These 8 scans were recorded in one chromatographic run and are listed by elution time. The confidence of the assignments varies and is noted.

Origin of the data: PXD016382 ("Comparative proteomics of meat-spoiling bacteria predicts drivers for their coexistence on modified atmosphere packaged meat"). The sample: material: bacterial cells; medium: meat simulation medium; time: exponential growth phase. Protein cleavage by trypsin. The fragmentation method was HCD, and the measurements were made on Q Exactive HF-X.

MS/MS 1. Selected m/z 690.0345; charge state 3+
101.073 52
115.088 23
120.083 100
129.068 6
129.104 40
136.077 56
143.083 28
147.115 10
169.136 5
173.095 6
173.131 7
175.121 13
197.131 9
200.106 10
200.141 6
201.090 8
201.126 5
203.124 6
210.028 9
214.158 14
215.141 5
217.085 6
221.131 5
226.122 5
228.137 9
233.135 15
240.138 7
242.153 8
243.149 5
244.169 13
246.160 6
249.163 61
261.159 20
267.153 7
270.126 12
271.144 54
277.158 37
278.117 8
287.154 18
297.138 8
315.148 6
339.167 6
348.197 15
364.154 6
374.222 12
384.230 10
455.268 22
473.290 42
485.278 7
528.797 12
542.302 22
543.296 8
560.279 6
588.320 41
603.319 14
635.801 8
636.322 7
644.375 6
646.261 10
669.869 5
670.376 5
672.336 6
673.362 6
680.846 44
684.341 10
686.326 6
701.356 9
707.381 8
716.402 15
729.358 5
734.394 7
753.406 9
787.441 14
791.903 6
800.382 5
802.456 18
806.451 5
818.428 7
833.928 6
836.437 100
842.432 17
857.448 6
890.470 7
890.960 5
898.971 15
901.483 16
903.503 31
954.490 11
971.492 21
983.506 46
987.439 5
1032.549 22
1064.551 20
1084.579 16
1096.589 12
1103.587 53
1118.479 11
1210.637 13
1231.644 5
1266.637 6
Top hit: AAQLVDEKNLFFTDVQAR isolated at M+3
Reliability: 0.90
Lower-ranked matches: n/a
PTMs: none
Elemental formula: C92H145N25O29
Matched intensity: 38%
Matched peaks: Imm-Q (101.073), a2 (115.088), Imm-F (120.083), b2 (143.083), y1 (175.121), a3 (243.149), y2 (246.160), b3 (271.144), internal FTD (364.154), y3 (374.222), b4 (384.230), y4 (473.290), internal EKNL (485.278), y5 (588.320), y11(2+) (669.869), y11(2+) 13C (670.376), y6-17 (672.336), y12(2+) (734.394), y13(2+) (791.903), y7-18 (818.428), y7 (836.437), y8 (983.506), y9 (1096.589), y10 (1210.637)

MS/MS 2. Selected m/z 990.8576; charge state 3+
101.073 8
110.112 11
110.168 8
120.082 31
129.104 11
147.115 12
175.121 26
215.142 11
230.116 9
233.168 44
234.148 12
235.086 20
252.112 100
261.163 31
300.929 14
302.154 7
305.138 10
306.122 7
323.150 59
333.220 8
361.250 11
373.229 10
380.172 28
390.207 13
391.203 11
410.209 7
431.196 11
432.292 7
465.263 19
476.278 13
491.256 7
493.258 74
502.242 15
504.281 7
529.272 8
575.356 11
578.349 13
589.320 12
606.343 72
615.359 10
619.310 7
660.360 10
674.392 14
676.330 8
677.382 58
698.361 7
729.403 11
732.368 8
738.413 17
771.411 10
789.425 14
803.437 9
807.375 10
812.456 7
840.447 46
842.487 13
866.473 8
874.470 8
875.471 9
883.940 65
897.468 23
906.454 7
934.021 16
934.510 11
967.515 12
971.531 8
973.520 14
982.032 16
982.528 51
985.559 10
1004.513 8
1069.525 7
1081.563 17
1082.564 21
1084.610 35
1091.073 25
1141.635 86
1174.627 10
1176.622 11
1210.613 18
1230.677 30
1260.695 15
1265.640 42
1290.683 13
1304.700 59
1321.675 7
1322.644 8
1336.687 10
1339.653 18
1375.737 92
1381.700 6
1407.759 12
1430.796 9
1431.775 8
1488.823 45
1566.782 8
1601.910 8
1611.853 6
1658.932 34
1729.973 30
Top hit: FLETQGIPFKEINIEENTQYVDTLK isolated at M+1
Reliability: 0.99
Lower-ranked matches: n/a
PTMs: none
Elemental formula: C135H209N31O44
Matched intensity: 21%
Matched peaks: Imm-Q (101.073), Imm-F (120.082), y1-18 (129.104), y1 (147.115), a2 (233.168), b2 (261.163), y3 (361.250), b3 (390.207), y4 (476.278), b4 (491.256), b5 (619.310), b6 (676.330), y6 (738.413), b7-18 (771.411), b7 (789.425), y14(2+) (840.447), y7 (866.473), y8 (967.515), y9 (1081.563), y18-17(2+) (1082.564), y18(2+) (1091.073), y10 (1210.613), b11 (1290.683), y11 (1339.653), y13 (1566.782)

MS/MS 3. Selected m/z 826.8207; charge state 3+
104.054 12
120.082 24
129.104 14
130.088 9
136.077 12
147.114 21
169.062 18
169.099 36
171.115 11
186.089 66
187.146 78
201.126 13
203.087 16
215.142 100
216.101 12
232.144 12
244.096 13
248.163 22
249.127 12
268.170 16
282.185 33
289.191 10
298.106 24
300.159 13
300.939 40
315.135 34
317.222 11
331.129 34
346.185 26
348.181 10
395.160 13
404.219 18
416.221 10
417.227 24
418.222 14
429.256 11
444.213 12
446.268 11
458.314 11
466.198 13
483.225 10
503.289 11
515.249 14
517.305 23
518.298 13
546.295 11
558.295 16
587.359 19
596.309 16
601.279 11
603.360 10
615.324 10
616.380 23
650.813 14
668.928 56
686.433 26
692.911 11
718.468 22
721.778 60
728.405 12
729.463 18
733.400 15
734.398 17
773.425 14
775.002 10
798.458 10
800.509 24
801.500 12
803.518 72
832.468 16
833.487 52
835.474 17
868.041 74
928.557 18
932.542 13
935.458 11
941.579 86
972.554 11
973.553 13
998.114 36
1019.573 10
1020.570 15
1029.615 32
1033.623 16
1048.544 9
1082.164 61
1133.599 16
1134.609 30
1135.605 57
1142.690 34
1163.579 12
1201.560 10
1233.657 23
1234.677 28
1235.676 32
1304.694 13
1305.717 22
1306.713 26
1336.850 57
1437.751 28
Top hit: ANEPALFEGLVPATARPVLLGITK isolated at M+1
Reliability: 0.90
Lower-ranked matches: n/a
PTMs: none
Elemental formula: C114H189N29O32
Matched intensity: 40%
Matched peaks: Imm-F (120.082), y1-18 (129.104), y1-17 (130.088), y1 (147.114), b2-17 (169.062), b2 (186.089), y4-17(2+) (201.126), y2 (248.163), internal VPA (268.170), internal PAL (282.185), b3-17 (298.106), internal EGL (300.159), b3 (315.135), b4-17 (395.160), internal PALF (429.256), b5-17 (466.198), b5 (483.225), internal PALFE (558.295), b6 (596.309), internal PALFEG (615.324), y13(2+) (668.928), y14(2+) (718.468), y21(3+) (721.778), y15(2+) (775.002), y16(2+) (803.518), y17(2+) (868.041), y18(2+) (941.579), y19(2+) (998.114), y20(2+) (1033.623), y21(2+) (1082.164), y13 (1336.850)

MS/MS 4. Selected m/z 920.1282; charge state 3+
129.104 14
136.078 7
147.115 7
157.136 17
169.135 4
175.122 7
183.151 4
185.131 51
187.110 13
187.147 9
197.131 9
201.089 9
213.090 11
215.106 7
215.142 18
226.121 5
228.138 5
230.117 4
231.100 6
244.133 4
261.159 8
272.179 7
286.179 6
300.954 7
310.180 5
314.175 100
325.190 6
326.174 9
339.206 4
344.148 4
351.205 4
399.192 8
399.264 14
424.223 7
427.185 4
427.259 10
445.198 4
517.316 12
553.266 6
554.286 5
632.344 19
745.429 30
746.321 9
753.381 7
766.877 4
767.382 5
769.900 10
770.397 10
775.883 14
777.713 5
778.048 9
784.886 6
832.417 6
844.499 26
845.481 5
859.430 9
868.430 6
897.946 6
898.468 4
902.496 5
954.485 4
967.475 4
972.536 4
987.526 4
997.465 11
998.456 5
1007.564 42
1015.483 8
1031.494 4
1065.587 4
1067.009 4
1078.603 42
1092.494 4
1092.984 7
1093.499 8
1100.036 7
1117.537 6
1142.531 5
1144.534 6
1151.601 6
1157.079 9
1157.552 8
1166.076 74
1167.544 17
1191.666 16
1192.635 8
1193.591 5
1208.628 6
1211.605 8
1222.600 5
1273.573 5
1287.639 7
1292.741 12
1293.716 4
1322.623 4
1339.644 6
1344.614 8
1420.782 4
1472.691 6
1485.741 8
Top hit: IAEIPTAEFAEIKAEFEDTVENYK isolated at M+1
Reliability: 0.90
Lower-ranked matches: n/a
PTMs: none
Elemental formula: C125H189N27O43
Matched intensity: 41%
Matched peaks: y1-18 (129.104), Imm-Y (136.078), y1 (147.115), a2 (157.136), b2 (185.131), a3 (286.179), y2 (310.180), b3 (314.175), internal PTAE (399.192), a4 (399.264), y3 (424.223), b4 (427.259), internal EDTV (445.198), y4 (553.266), y6 (753.381), y13-17(2+) (784.886), y7 (868.430), b9-18 (954.485), y8 (997.465), y17(2+) (1031.494), y18(2+) (1067.009), y19(2+) (1117.537), y9 (1144.534), y20-18(2+) (1157.079), y20-17(2+) (1157.552), y20(2+) (1166.076), y21(2+) (1222.600), y10 (1273.573), y11 (1344.614), y12 (1472.691)

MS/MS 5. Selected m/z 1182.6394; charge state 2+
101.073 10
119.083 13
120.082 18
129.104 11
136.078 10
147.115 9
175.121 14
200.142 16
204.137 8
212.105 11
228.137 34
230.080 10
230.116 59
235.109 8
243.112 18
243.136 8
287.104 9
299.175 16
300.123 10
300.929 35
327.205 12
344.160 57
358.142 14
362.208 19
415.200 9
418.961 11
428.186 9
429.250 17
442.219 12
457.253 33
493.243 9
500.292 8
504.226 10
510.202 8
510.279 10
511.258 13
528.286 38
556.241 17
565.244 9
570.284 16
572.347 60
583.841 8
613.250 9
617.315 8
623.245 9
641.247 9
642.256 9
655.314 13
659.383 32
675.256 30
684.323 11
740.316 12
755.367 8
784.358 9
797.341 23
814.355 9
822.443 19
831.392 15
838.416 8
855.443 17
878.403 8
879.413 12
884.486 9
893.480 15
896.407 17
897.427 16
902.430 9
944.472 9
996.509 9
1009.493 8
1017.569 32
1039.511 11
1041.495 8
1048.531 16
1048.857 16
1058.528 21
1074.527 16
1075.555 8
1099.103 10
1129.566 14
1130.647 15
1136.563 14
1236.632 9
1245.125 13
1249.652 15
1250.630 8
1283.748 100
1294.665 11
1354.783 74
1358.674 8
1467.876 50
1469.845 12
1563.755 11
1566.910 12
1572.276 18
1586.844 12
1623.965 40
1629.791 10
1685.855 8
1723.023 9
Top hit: AYMSGMVGVIAPSQLVQETLIR isolated at M+1
Reliability: 0.45
Lower-ranked matches: AYMSGMVGVIAPSQLVQETLLR isolated at M+1 - 0.45
Matched peaks (top candidate): Imm-Q (101.073), Imm-Y (136.078), y1 (175.121), b2 (235.109), b5 (510.202), a6 (613.250), b6-18 (623.245), b6 (641.247), b6 13C (642.256), b7 (740.316), b8 (797.341), b9-18 (878.403), b9-18 13C (879.413), b9 (896.407), b10 (1009.493), y11 (1283.748), y12 (1354.783), y13 (1467.876), y14 (1566.910), b16-18 (1586.844), y15 (1623.965), y16 (1723.023)

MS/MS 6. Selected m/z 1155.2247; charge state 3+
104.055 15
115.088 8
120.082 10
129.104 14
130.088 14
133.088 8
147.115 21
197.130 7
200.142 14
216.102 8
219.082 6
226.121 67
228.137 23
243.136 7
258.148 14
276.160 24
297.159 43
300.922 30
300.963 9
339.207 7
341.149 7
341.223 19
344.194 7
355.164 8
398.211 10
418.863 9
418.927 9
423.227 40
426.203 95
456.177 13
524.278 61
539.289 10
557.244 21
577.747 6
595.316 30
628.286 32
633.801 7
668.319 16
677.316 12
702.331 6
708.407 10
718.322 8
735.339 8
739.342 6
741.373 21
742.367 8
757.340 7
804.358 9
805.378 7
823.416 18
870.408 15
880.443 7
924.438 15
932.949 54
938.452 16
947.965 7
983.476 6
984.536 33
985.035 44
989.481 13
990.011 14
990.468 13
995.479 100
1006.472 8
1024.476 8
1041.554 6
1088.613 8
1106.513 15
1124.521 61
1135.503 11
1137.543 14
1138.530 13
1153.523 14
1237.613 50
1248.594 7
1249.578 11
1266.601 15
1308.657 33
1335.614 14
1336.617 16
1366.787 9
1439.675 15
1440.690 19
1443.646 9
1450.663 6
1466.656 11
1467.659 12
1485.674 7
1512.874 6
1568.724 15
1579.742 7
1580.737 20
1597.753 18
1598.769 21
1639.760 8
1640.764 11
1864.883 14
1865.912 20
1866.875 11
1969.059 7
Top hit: QSGVSEFSTTEISMLPQAEMALEGDDLATFEK isolated at M+2
Reliability: 0.99
Lower-ranked matches: n/a
PTMs: none
Elemental formula: C148H233N35O56S2
Matched intensity: 69%
Matched peaks: Imm-M (104.055), Imm-F (120.082), y1-18 (129.104), y1-17 (130.088), y1 (147.115), b2 (216.102), internal SM (219.082), internal PQ (226.121), internal EI (243.136), y2-18 (258.148), y2 (276.160), internal PQA (297.159), internal LPQ (339.207), b4-17 (355.164), y3 (423.227), internal PQAE (426.203), y4 (524.278), internal PQAEM (557.244), y5 (595.316), internal PQAEMA (628.286), y6 (708.407), b7-17 (718.322), b7 (735.339), b8-18 (804.358), y7 (823.416), y17-17(2+) (924.438), y17(2+) (932.949), y8 (938.452), y18(2+) (989.481), y9 (995.479), b10-18 (1006.472), b10 (1024.476), y10-18 (1106.513), y10 (1124.521), b11-18 (1135.503), b11 (1153.523), y11 (1237.613), b12-18 (1248.594), b12-17 (1249.578), b12 (1266.601), y12 (1308.657), b13-18 (1335.614), b13-17 (1336.617), y13 (1439.675), y13 13C (1440.690), b14-18 (1466.656), b14-17 (1467.659), y14 (1568.724), b15-18 (1579.742), b15-17 (1580.737), b15 (1597.753), b15 13C (1598.769), y15 (1639.760), y15 13C (1640.764), y17 (1864.883)

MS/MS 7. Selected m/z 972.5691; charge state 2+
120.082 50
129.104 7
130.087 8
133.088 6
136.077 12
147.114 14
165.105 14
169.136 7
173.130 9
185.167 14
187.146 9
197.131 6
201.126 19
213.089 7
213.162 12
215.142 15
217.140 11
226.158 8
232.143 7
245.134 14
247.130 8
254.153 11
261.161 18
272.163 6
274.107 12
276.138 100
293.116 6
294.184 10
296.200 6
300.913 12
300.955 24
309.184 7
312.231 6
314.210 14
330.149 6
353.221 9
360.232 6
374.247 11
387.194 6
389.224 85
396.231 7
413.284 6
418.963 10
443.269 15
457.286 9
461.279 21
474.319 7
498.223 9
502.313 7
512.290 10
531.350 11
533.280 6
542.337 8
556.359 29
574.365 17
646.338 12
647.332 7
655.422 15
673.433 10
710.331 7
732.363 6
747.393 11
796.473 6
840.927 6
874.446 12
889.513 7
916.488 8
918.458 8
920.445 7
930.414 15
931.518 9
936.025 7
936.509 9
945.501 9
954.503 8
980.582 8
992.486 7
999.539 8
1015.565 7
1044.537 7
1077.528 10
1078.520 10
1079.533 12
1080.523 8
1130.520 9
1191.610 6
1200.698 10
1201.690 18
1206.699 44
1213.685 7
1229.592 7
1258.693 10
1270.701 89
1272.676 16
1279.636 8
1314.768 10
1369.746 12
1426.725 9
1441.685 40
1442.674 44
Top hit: TVLFLVPEIALTPQM(ox)VR isolated at M+1
Reliability: 0.98
Lower-ranked matches: n/a
PTMs: oxidation on M15
Elemental formula: C90H151N21O24S
Matched intensity: 30%
Matched peaks: Imm-F (120.082), a2 (173.130), b2 (201.126), b3-18 (296.200), b3 (314.210), internal VLF (360.232), internal LFL (374.247), b4-18 (443.269), internal FLVP (457.286), b4 (461.279), b5-18 (556.359), b5 (574.365), y5 (646.338), b6-18 (655.422), b6 (673.433), y6 (747.393), y7-64 (796.473), y8 (931.518), y11-64 (1206.699), y11 (1270.701), y12 (1369.746)

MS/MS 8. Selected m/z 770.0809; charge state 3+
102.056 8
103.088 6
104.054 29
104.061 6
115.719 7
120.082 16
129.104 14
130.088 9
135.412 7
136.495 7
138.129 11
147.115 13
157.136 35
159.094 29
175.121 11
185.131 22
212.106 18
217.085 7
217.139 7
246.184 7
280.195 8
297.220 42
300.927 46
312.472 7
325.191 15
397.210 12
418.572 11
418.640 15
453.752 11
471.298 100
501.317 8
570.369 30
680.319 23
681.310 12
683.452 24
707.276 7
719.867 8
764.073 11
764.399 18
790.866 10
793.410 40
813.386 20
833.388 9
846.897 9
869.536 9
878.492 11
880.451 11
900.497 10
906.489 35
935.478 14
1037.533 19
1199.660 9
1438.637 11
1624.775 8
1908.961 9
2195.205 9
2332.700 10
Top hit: RFDNFIIMATDNWIVPNLK isolated at M+1
Reliability: 0.99
Lower-ranked matches: n/a
PTMs: none
Elemental formula: C107H163N27O28S
Matched intensity: 52%
Matched peaks: Imm-M (104.054), Imm-F (120.082), y1-18 (129.104), y1-17 (130.088), y1 (147.115), Imm-W (159.094), internal PN (212.106), internal TD (217.085), internal PNL (325.191), b6(2+) (397.210), b7(2+) (453.752), y4 (471.298), y5 (570.369), b5 (680.319), y6 (683.452), precursor-17(3+) (764.073), b6 (793.410), y7 (869.536), b7 (906.489), b8 (1037.533), y10 (1199.660), b13 (1624.775)